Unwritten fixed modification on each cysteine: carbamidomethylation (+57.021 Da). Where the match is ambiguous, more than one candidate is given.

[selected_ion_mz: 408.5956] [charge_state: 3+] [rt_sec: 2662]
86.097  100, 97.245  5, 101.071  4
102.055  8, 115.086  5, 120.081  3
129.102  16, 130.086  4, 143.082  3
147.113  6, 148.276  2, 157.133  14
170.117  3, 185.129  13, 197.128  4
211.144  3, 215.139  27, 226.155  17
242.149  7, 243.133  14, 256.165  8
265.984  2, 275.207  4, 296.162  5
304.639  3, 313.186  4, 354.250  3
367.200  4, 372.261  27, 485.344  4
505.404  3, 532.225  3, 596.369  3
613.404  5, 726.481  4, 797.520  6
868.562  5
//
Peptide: LELAALQLPKK (confidence 0.99)
PTMs: none
Error: +0.1 ppm
Backbone bonds with an ion: 9 of 10
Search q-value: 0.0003
Protein: Integrin-binding sialoprotein (Ibsp, P13839)
Location: 129-139
Peak assignments:
86.097,imm. L/I
215.139,a(2)
372.261,y(3)
226.155,internal PK
129.102,y(1)-H2O
243.133,b(2)
157.133,internal LA-CO
185.129,internal LA
102.055,imm. E
256.165,internal LAA
242.149,internal LQ
147.113,y(1)
797.520,y(7)
613.404,y(5)
115.086,internal AA-CO
868.562,y(8)
275.207,y(2)
101.071,imm. Q
726.481,y(6)
130.086,y(1)-NH3
313.186,internal ALQ
485.344,y(4)
354.250,y(3)-H2O
596.369,y(5)-NH3
143.082,internal AA
211.144,internal LP

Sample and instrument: The sample is from Rattus rattus. The sample: material: limb bone; extract: acid-insoluble guanidine hydrochloride extract. Protease: trypsin. The peptides were measured on Q Exactive HF.